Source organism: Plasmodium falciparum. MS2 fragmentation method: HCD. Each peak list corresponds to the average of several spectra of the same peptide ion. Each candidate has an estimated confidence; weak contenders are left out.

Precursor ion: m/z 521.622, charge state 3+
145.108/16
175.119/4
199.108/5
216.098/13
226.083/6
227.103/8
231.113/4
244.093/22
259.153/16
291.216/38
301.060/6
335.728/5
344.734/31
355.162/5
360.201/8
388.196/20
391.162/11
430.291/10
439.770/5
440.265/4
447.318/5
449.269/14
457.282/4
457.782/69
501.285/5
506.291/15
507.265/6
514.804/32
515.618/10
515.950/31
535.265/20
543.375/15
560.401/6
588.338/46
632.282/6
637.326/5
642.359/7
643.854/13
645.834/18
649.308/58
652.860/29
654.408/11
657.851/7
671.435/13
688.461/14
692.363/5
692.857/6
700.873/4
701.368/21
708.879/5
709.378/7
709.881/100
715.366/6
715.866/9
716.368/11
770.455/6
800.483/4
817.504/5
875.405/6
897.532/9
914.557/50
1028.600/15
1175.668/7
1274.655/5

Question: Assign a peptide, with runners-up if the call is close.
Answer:
#1 (itraq4)-NEFNPEQLRK(itraq4) (prob. 0.99)

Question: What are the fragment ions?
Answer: 145.11 = intact tag, 199.11 = int. PE-CO, 227.10 = int. PE, 259.15 = b1, 291.22 = y1, 344.73 = y4++, 355.16 = int. PEQ, 360.20 = a2, 388.20 = b2, 391.16 = int. EFN, 430.29 = y2-NH3, 447.32 = y2, 449.27 = y6-NH3++, 457.78 = y6++, 506.29 = y7-NH3++, 507.27 = a3, 514.80 = y7++, 515.62 = precursor-H2O+++, 515.95 = precursor-NH3+++, 535.27 = b3, 543.38 = y3-NH3, 560.40 = y3, 588.34 = y8++, 632.28 = b4-NH3, 643.85 = y9-H2O++, 649.31 = b4, 652.86 = y9++, 671.44 = y4-NH3, 688.46 = y4, 800.48 = y5-NH3, 817.50 = y5, 875.41 = b6, 897.53 = y6-NH3, 914.56 = y6, 1028.60 = y7, 1175.67 = y8

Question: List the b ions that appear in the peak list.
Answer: b1, b2, b3, b4 and b6.

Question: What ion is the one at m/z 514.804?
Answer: The identity of the m/z 514.804 peak is y7++: the last 7 residues (NPEQLRK), charge 2+.

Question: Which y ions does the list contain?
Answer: y1, y2, y3, y4, y5, y6, y7, y8 and y9.